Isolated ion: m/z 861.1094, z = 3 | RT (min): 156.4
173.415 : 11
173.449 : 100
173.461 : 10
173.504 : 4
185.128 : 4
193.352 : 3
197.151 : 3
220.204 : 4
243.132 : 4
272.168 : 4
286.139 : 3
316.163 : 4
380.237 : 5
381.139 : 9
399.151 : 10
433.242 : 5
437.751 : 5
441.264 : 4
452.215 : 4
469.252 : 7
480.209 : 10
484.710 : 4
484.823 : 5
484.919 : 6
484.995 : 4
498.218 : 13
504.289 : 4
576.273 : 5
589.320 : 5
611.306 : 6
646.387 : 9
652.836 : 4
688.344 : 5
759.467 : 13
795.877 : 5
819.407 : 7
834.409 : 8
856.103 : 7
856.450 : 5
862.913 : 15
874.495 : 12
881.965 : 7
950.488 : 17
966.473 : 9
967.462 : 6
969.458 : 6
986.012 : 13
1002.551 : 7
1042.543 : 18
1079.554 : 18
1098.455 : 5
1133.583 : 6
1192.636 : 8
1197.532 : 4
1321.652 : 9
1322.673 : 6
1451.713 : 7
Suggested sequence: [Gln->pyro-Glu]-QADTVLAHFILEEEQDLETIRK (confidence 99%)
Molecular formula: C114H181N29O39 | Calculated mass: 2580.3071 Da | Explained intensity: 45% | Bonds covered: 13 of 21 | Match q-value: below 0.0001 | Protein: Glycosyl hydrolase family 65 central catalytic domain protein (CLOSTASPAR_01595, C0CX74) | Position in protein: 603-624 | Precursor neutral mass: 2580.306 Da | Residues the ladder does not order: Q1-T4, E18-K22
Interpreted peaks: internal-LA at 185.128 | internal-LE at 243.132 | y6++ at 380.237 | b4-H2O at 381.139 | b4 at 399.151 | y7++ at 437.751 | internal-LAHF at 469.252 | b5-H2O at 480.209 | b5 at 498.218 | b6 at 611.306 | y5 at 646.387 | b12-NH3++ at 652.836 | y6 at 759.467 | b8 at 819.407 | y7 at 874.495 | y14++ at 881.965 | y15++ at 950.488 | b9 at 966.473 | y16++ at 986.012 | y8 at 1002.551 | y17++ at 1042.543 | b10 at 1079.554 | b11 at 1192.636 | b12 at 1321.652

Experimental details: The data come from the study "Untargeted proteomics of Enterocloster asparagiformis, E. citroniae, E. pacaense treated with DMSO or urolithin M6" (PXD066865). Experimental condition: material: cell lysate; treatment: vehicle (DMSO); time: 4 h. The digest was prepared with trypsin. Run on Orbitrap Fusion.